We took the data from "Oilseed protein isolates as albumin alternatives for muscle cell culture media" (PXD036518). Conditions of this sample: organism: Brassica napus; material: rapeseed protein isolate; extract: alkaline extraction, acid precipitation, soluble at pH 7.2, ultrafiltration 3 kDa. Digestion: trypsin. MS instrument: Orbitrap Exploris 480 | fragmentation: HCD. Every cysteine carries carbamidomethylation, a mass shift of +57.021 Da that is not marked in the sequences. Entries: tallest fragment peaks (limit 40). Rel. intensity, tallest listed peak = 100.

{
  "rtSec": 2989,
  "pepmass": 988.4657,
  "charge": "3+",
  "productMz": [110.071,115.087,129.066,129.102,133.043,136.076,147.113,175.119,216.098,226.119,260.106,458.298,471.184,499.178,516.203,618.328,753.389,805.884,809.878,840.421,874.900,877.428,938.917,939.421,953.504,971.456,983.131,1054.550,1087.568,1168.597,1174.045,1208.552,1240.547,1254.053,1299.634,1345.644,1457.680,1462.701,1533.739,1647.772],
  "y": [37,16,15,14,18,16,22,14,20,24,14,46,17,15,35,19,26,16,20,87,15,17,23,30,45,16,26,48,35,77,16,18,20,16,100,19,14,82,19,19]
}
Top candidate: PPLLQQCCNELHQEEPLCVCPTLK
Chance of being right: 0.90
Lower-ranked matches: n/a
PTMs: only the fixed ones | Formula: C125H203N35O40S4 | Monoisotopic mass: 2962.3809 Da | Precursor mass error: -1.9 ppm | Intensity explained: 29% | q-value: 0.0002 | Neutral mass: 2962.375 Da | Order not shown by the fragments: P1-E10, H12-Q13, P16-L17, C18-V19, P21-L23
Fragment assignments: 458.298 (y4) | 110.071 (imm(H)) | 1087.568 (y9) | 939.421 (b15 2+ iso1) | 938.917 (b15 2+) | 147.113 (y1) | 809.878 (b13 2+) | 1240.547 (b10) | 1345.644 (y11) | 618.328 (y5) | 133.043 (imm(C(cam))) | 877.428 (y7) | 805.884 (y13 2+) | 129.102 (y1-H2O)